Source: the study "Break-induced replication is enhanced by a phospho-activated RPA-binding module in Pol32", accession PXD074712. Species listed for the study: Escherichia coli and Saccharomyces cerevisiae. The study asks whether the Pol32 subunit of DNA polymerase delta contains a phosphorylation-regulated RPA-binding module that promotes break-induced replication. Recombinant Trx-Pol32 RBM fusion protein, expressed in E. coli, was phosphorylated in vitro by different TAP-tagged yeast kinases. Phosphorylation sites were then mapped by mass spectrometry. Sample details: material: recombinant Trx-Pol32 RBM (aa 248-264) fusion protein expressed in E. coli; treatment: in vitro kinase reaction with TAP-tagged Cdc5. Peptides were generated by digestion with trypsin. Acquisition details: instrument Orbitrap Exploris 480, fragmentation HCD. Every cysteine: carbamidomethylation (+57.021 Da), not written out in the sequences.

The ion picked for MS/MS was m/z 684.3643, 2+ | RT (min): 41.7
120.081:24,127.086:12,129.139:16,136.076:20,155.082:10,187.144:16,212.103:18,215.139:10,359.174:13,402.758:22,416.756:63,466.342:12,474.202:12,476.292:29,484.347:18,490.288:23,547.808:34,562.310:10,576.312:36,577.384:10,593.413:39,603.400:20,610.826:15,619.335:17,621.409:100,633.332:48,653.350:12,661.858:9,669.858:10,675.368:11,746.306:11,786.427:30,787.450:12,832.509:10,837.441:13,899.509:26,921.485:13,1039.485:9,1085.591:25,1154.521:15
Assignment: GPQWLHDFVLR [leaning]
Fragment annotation:
mz,ion
120.081,imm F
127.086,a2
155.082,b2
675.368,p-H2O^2+
786.427,y6
899.509,y7
1085.591,y8